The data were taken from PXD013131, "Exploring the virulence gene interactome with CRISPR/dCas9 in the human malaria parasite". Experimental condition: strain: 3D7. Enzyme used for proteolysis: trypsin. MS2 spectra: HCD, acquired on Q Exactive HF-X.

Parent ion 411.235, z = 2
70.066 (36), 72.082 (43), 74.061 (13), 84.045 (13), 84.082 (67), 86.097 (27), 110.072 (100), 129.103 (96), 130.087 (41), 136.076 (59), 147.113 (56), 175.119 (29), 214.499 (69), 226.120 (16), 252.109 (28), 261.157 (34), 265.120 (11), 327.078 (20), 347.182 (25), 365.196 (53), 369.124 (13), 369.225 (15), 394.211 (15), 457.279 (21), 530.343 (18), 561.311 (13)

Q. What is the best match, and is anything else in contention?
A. HNIPVNK
Match confidence: 0.95
Competing matches: none close

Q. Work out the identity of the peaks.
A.
147.113 y1
261.157 y2
457.279 y4
252.109 b2
365.196 b3
561.311 b5
129.103 y1-H2O
130.087 y1-NH3
347.182 b3-H2O
70.066 Imm-P
72.082 Imm-V
84.082 Imm-K-NH3
86.097 Imm-L/I
110.072 Imm-H